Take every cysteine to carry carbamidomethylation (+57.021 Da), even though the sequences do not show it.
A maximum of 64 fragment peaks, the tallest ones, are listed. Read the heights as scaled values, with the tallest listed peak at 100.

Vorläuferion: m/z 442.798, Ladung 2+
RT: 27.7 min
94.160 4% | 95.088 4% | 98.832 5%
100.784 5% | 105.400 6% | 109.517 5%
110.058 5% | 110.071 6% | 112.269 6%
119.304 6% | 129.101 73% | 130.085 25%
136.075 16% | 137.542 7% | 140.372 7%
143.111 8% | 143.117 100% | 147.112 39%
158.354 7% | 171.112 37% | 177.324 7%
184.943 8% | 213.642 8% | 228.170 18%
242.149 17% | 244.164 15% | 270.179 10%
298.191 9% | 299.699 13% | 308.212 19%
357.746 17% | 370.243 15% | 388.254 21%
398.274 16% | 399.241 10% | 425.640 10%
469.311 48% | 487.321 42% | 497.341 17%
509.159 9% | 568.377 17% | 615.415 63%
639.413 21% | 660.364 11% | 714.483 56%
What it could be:
1. GIVKVAAVK 0.99
Mods: none | Molecular formula: C41H77N11O10 | Calculated monoisotopic mass: 883.5855 Da | Matched intensity: 75% | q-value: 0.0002
Fragment ions: a2 = 143.117 | y1-H2O = 129.101 | y6 = 615.415 | y7 = 714.483 | y5 = 487.321 | y1 = 147.112 | b2 = 171.112 | y1-NH3 = 130.085 | b7 = 639.413 | y4 = 388.254 | y6++ = 308.212 | y2-H2O = 228.170 | int(VAA) = 242.149 | y7++ = 357.746 | b5 = 497.341 | b6 = 568.377 | b4 = 398.274 | y4-H2O = 370.243 | y5++ = 244.164 | y6-NH3++ = 299.699 | b3 = 270.179

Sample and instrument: The protease here was trypsin. These are HCD spectra acquired on Orbitrap Fusion Lumos.